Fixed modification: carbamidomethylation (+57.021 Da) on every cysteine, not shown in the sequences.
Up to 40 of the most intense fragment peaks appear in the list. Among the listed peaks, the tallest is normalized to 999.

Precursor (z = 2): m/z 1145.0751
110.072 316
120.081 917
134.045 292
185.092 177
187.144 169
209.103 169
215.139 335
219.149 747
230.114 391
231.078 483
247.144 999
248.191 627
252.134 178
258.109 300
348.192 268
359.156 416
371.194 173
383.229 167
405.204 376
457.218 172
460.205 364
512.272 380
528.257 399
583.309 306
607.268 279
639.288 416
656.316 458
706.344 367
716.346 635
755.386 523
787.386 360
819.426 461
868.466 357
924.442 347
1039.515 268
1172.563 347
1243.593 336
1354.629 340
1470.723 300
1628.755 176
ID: VFTTQELVQAFTHAPATLEAD
Probability: 99%
Close rivals: none found
Formula: C103H157N25O34 | Explained intensity: 69% | Source protein: Activator of 90 kDa heat shock protein ATPase homolog 1 (AHSA1, O95433) | Position in protein: 225-245 | Organism: Homo sapiens | Residues whose order the peaks leave open: V1-F2, T4-E6, V8-Q9, F11-T12, P15-A20
Annotation:
mz,ion
110.072,H immonium
120.081,F immonium
134.045,y1
187.144,internal TL-CO
209.103,internal HA
215.139,internal TL
219.149,a2
230.114,internal TQ
247.144,b2
258.109,internal QE
348.192,b3
359.156,internal TQE
371.194,internal QEL
383.229,internal PATL
457.218,internal AFTH
460.205,internal TTQE
512.272,internal PATLE
583.309,internal PATLEA
706.344,b6
716.346,y7
787.386,y8
819.426,b7
924.442,y9
1172.563,y11
1243.593,y12
1354.629,y13-NH3
1470.723,y14

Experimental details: The sample material stems from Homo sapiens. Experimental condition: material: T lymphocyte nuclei; extract: TiO2 phosphopeptide enrichment; silac mix: resting vs IL-2 stimulated 5 min. Fragmentation: HCD.